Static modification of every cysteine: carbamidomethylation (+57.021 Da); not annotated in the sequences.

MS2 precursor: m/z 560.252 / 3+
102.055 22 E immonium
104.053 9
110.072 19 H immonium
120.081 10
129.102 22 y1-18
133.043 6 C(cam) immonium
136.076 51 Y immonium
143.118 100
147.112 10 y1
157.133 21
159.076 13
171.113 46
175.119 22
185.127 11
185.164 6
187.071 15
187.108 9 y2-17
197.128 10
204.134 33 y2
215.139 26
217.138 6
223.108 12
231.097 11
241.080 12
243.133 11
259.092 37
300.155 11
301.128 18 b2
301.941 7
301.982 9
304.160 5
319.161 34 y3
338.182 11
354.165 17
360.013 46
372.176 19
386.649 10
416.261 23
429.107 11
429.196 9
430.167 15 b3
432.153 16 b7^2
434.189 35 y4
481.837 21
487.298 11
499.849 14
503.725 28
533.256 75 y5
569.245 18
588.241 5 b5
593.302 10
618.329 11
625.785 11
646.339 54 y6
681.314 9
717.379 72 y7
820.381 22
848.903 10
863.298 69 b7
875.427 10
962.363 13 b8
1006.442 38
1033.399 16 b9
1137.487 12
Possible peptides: {"YHEGTCDVAIVDDGK": "firm, 99%"}
PTMs: only the fixed ones | Molecular formula: C70H107N19O27S | Theoretical neutral mass: 1677.7305 Da | Share of listed intensity explained: 43% | Backbone bonds with an ion: 11 of 14 | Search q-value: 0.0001 | Measured neutral mass: 1677.734 Da | Residues the ladder does not order: Y1-H2, G4-T5, C6-D7

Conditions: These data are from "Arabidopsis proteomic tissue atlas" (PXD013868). The sample was taken from Arabidopsis thaliana. Proteins were proteolysed with trypsin. Run on Q Exactive HF, fragmented with HCD.